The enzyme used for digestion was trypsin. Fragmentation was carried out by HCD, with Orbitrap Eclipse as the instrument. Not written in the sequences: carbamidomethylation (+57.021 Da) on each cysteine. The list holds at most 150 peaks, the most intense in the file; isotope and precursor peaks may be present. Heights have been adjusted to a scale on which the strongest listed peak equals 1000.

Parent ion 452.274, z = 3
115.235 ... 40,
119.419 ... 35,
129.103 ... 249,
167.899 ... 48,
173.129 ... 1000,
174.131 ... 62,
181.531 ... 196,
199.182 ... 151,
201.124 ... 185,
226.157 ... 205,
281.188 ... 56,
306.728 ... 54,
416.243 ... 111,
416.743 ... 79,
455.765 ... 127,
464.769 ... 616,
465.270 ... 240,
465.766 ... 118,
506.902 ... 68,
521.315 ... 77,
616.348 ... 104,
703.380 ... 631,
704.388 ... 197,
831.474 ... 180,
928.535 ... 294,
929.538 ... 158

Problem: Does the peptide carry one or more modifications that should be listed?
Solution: No, there is none to report.

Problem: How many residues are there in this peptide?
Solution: Peptide length = 13 residues.

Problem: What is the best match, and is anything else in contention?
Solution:
1) TVLLPKSGGVVER, probability 0.99

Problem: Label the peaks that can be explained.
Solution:
mz,ion
173.129,a2+
703.380,y7+
464.769,y9++
928.535,y9+
465.270,y9++ isotope
226.157,int PK
704.388,y7+ isotope
201.124,b2+
831.474,y8+
929.538,y9+ isotope
455.765,y9-H2O++
416.243,y8++
616.348,y6+
416.743,y8++ isotope
521.315,y10++
174.131,a2+ isotope